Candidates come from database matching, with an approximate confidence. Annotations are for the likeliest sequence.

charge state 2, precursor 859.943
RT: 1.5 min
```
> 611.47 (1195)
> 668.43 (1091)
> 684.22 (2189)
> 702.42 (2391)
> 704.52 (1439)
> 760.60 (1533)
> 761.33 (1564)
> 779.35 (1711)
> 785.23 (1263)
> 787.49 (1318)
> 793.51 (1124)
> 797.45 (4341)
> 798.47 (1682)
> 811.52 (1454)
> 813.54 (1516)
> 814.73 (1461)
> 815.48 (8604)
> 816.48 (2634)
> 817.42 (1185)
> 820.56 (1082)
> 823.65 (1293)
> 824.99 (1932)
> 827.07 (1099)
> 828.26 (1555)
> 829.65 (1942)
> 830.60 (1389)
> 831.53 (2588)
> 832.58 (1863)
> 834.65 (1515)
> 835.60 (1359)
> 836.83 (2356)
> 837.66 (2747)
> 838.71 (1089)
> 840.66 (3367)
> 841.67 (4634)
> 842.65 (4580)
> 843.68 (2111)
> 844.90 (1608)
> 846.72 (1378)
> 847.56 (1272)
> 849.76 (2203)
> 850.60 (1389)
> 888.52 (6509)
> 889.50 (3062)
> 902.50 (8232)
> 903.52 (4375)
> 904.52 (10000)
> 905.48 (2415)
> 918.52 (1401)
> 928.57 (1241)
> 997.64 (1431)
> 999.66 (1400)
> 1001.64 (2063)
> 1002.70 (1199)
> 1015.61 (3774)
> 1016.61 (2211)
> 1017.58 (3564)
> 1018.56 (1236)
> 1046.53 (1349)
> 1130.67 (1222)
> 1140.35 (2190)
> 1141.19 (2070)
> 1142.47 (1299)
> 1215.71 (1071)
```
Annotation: y8 at 904.52 | y9 at 1017.58 | y10 at 1130.67 | b7 at 702.42 | b8 at 815.48 | b9 at 928.57 | b7-H2O at 684.22 | b8-H2O at 797.45 | b8-H2O isotope at 798.47 | b8 isotope at 816.48 | y8 isotope at 905.48 | y9 isotope at 1018.56
Peptide: GESVESLIP(+15.99)EAFAVVR, very low
Observed mass: 1717.871 Da

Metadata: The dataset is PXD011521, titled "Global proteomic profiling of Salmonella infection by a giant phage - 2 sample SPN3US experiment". Proteins were cut into peptides with trypsin. Source instrument: LTQ Orbitrap Velos. Fragment tolerance: 0.5 m/z.